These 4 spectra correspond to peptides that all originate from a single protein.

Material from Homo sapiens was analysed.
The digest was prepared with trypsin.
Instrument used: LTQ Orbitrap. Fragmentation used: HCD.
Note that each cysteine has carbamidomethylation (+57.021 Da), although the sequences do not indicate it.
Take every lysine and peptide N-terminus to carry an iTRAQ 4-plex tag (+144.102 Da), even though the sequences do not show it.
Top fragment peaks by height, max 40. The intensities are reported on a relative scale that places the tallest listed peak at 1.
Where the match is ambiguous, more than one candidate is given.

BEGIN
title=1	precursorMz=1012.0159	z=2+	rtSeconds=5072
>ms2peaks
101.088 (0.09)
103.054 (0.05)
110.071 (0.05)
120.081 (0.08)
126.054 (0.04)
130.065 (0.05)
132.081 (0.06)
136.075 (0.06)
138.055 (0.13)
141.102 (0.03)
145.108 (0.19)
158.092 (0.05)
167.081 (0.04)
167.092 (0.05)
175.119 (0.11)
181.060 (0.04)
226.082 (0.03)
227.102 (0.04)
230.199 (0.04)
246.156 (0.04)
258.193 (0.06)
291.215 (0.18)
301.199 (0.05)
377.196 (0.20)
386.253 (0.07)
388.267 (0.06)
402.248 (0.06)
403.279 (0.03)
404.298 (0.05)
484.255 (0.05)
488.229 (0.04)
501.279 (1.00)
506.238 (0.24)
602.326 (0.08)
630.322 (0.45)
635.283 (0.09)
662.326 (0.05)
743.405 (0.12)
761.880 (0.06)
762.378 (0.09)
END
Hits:
1) LQDEIQNMKEEMAR: very high, 99%
Assignments:
mz,ion
145.108,intact tag
158.092,y1-NH3+
175.119,y1+
230.199,a1+
246.156,y2+
258.193,b1+
377.196,y3+
386.253,b2+
402.248,KE internal
484.255,b3-NH3+
488.229,y4-H2O+
501.279,b3+
506.238,y4+
602.326,a4+
630.322,b4+
635.283,y5+
662.326,MKEE internal
743.405,b5+
761.880,y11++
762.378,y11++ M+1

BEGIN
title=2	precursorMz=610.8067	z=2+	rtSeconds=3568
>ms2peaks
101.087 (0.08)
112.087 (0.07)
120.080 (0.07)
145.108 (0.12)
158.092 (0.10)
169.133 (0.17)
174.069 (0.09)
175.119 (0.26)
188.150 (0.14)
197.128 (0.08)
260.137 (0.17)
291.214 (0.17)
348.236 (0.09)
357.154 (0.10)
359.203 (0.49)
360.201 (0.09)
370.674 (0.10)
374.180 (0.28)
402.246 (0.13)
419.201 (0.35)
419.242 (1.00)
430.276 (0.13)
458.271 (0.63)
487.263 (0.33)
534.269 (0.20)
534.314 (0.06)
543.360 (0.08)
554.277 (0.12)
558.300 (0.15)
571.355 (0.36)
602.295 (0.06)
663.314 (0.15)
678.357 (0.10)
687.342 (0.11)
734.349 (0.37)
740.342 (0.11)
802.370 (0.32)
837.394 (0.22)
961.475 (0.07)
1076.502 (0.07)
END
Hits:
1) DNLAEDIMR: very high, 99%
Assignments:
mz,ion
112.087,imm R-NH3
145.108,intact tag
158.092,y1-NH3+
175.119,y1+
260.137,b1+
357.154,b2-NH3+
374.180,b2+
419.242,y3+
487.263,b3+
534.269,y4+
558.300,b4+
602.295,p-NH3++
663.314,y5+
687.342,b5+
734.349,y6+
802.370,b6+
961.475,y8+

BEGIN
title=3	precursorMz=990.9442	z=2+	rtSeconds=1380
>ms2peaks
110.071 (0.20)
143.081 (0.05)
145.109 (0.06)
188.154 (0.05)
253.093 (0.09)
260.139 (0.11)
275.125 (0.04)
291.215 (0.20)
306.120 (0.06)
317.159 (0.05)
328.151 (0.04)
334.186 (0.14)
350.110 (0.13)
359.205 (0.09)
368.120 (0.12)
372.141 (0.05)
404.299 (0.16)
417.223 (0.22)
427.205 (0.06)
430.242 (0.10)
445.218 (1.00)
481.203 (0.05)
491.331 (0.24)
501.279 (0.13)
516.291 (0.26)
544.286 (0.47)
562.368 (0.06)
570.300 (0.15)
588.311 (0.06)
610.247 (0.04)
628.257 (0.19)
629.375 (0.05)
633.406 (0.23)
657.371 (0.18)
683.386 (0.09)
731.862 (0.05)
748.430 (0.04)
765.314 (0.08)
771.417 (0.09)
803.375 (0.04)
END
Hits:
1) DGQVINETSQHHDDLE: high, 90%
Assignments:
mz,ion
110.071,imm H
145.109,intact tag
253.093,HD internal
260.139,b1+
275.125,HH internal
317.159,b2+
368.120,HDD internal
417.223,a3+
427.205,b3-H2O+
445.218,b3+
481.203,HDDL internal
516.291,a4+
544.286,b4+
610.247,y5-H2O+
628.257,y5+
629.375,a5+
657.371,b5+
765.314,y6+
771.417,b6+
803.375,b13++

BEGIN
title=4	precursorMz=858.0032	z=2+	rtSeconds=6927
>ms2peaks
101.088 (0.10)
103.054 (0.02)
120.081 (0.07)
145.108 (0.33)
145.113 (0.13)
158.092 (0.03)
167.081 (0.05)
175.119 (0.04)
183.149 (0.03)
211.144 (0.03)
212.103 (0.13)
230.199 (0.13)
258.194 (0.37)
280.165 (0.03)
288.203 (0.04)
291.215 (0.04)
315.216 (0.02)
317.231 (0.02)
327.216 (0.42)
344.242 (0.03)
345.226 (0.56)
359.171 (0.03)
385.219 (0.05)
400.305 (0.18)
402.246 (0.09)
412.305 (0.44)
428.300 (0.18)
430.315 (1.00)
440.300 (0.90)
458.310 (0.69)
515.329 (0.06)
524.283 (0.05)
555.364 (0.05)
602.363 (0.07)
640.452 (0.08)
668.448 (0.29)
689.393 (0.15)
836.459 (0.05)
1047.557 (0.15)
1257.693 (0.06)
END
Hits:
1) ISLPLPNFSSLNLR: very high, 99%
Assignments:
mz,ion
120.081,imm F
145.108,intact tag
158.092,y1-NH3+
175.119,y1+
183.149,LP-CO internal
211.144,LP internal
212.103,PN internal
230.199,a1+
258.194,b1+
288.203,y2+
317.231,a2+
327.216,b2-H2O+
345.226,b2+
359.171,PNF internal
385.219,y3-NH3+
402.246,y3+
430.315,a3+
440.300,b3-H2O+
458.310,b3+
515.329,y4+
524.283,y9++
555.364,b4+
602.363,y5+
640.452,a5+
668.448,b5+
689.393,y6+
836.459,y7+
1047.557,y9+
1257.693,y11+

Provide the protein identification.
Vimentin (VIM, P08670).

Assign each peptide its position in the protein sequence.
DNLAEDIMR (176-184), LQDEIQNMKEEMAR (365-378), ISLPLPNFSSLNLR (411-424), DGQVINETSQHHDDLE (451-466).

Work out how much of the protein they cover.
covered=53; length=466 residues; coverage=11%